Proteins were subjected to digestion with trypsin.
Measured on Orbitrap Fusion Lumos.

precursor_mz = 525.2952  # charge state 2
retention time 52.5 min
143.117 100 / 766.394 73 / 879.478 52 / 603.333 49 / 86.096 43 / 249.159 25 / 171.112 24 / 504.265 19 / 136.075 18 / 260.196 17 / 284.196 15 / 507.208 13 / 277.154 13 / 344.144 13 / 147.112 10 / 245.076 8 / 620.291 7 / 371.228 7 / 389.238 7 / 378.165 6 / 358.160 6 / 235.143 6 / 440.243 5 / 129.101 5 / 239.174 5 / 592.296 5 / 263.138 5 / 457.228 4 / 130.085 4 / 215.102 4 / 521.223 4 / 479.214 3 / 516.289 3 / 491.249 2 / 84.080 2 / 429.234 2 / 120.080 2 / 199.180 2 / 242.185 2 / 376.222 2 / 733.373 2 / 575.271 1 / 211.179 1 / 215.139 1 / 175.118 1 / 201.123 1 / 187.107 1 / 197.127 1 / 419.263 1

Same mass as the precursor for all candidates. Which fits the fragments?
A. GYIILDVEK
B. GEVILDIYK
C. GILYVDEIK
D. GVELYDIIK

C, i.e. GILYVDEIK. Matched b and y ions: 2 for A, 1 for B, 10 for C and 2 for D.

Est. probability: 99%
Assignments:
| m/z | ion |
|---|---|
| 84.080 | imm. K-NH3 |
| 86.096 | imm. L/I |
| 129.101 | y1-H2O |
| 130.085 | y1-NH3 |
| 136.075 | imm. Y |
| 143.117 | a2 |
| 147.112 | y1 |
| 171.112 | b2 |
| 187.107 | internal-VD-CO |
| 215.102 | internal-VD |
| 235.143 | internal-YV-CO |
| 242.185 | y2-H2O |
| 245.076 | internal-DE |
| 249.159 | internal-LY-CO |
| 260.196 | y2 |
| 263.138 | internal-YV |
| 277.154 | internal-LY |
| 284.196 | b3 |
| 344.144 | internal-VDE |
| 358.160 | internal-DEI |
| 371.228 | y3-H2O |
| 376.222 | internal-LYV |
| 378.165 | internal-YVD |
| 389.238 | y3 |
| 440.243 | y7++ |
| 457.228 | internal-VDEI |
| 491.249 | internal-LYVD |
| 504.265 | y4 |
| 507.208 | internal-YVDE |
| 516.289 | precursor-H2O++ |
| 603.333 | y5 |
| 766.394 | y6 |
| 879.478 | y7 |